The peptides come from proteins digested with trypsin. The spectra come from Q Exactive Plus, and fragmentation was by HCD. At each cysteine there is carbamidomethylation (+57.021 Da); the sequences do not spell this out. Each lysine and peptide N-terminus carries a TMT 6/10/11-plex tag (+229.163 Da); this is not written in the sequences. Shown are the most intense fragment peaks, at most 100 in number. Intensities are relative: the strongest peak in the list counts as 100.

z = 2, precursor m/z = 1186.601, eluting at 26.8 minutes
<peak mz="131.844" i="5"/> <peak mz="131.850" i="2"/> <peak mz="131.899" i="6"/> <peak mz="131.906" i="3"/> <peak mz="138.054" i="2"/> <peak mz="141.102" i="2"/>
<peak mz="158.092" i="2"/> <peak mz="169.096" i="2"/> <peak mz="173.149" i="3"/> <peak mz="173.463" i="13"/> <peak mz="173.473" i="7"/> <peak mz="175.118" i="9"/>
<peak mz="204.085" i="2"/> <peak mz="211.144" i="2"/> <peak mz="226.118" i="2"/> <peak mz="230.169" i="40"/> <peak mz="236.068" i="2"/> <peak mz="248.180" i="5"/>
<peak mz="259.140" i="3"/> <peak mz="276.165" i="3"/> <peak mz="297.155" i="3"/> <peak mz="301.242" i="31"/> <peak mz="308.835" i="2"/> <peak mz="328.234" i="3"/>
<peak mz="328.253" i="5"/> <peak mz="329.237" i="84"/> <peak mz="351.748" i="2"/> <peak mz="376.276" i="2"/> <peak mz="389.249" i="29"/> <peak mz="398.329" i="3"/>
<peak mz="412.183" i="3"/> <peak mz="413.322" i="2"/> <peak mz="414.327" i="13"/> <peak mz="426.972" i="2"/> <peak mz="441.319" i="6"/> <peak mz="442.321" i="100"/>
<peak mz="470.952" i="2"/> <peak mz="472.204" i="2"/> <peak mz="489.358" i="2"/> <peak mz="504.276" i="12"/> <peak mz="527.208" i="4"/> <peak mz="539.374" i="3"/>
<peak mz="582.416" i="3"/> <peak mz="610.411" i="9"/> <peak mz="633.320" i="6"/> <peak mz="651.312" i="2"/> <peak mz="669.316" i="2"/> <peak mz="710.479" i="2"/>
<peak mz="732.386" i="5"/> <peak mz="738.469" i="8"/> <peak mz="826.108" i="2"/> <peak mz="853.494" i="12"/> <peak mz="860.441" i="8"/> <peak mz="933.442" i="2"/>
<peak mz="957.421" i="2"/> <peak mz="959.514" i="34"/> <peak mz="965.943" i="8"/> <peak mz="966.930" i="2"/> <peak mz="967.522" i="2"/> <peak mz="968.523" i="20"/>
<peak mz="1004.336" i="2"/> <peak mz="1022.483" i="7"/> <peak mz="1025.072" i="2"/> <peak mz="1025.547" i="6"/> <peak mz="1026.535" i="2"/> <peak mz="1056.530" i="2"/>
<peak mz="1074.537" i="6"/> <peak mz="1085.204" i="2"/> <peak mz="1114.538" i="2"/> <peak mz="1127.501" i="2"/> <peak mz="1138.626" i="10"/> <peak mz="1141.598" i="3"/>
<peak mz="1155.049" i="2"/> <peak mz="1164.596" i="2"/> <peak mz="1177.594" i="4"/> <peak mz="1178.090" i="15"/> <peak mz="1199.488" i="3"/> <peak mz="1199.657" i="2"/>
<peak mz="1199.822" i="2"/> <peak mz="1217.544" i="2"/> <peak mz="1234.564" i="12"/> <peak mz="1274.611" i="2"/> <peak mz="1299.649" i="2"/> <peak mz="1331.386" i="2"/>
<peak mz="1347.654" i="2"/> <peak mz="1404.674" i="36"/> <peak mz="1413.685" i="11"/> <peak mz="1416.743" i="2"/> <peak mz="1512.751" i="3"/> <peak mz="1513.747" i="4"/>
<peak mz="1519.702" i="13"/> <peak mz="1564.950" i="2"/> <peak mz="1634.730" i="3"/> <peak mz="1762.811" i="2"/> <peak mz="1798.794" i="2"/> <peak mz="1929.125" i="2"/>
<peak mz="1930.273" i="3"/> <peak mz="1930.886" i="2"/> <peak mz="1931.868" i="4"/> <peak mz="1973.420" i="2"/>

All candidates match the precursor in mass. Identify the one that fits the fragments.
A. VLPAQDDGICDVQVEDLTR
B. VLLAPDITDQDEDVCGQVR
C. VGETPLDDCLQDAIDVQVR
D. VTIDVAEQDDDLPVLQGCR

A
b and y ions with a match: 28 for A, 6 for B, 4 for C and 5 for D.

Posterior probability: 99%
Labelled peaks: 141.10 internal PA-CO; 158.09 y1-NH3; 169.10 internal PA; 175.12 y1; 211.14 internal LP; 230.17 intact tag; 259.14 y2-NH3; 276.17 y2; 297.16 internal PAQ; 301.24 a1; 329.24 b1; 389.25 y3; 412.18 internal PAQD; 414.33 a2; 442.32 b2; 472.20 internal QVED; 504.28 y4; 527.21 internal PAQDD; 539.37 b3; 582.42 a4; 610.41 b4; 633.32 y5; 710.48 a5; 732.39 y6; 738.47 b5; 853.49 b6; 860.44 y7; 957.42 y17-NH3(2+); 959.51 y8; 965.94 y17(2+); 968.52 b7; 1022.48 y18(2+); 1025.55 b8; 1056.53 y9-H2O; 1074.54 y9; 1138.63 b9; 1177.59 precursor-H2O(2+); 1178.09 precursor-NH3(2+); 1217.54 y10-NH3; 1234.56 y10; 1347.65 y11; 1404.67 y12; 1413.69 b11; 1512.75 b12; 1513.75 b12 isotope; 1519.70 y13; 1634.73 y14; 1930.89 y17